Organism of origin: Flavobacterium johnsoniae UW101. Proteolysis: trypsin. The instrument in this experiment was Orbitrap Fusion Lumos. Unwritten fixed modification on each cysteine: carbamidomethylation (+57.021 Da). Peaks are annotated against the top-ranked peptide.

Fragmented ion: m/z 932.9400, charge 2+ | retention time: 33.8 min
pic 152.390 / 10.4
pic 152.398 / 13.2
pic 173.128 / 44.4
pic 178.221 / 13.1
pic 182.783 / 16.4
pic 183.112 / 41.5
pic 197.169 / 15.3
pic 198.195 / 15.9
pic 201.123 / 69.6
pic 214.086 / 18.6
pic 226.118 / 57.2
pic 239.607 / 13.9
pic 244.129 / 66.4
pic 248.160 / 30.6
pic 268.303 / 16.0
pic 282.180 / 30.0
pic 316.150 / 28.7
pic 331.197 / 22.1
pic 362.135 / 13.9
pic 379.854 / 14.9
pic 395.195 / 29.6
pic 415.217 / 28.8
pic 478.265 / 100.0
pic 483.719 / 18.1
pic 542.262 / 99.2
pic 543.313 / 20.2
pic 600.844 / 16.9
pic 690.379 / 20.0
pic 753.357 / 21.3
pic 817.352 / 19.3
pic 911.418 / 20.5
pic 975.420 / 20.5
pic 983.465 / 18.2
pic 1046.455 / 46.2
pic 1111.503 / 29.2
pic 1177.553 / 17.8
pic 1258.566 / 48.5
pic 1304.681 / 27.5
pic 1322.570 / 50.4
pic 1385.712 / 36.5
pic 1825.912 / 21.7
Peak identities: y2 (248.160); y3 (395.195); y4 (542.262); y6 (817.352); y8 (975.420); y9 (1046.455); y11 (1322.570); b2 (201.123); b4 (415.217); b5 (543.313); b6 (690.379); y3-CH4SO (331.197); y4-CH4SO (478.265); y6-CH4SO (753.357); y8-CH4SO (911.418); y10-CH4SO (1111.503); y11-CH4SO (1258.566); b2-H2O (183.112); b3-H2O (282.180); a2 (173.128); int. DK (244.129); int. TVD (316.150)
Proposed sequence: VTVDKFEASAGW(+31.99)FM(+15.99)TK
Reliability: 0.90
Alternatives: n/a
Calculated mass: 1863.8713 Da; Precursor error: -3.1 ppm; From protein: Porin (Fjoh_1779, A5FJ03); Organism: Flavobacterium johnsoniae; Neutral mass: 1863.865 Da; Residues the ladder does not order: V1-T2, V3-D4, S9-A10, G11-W12, T15-K16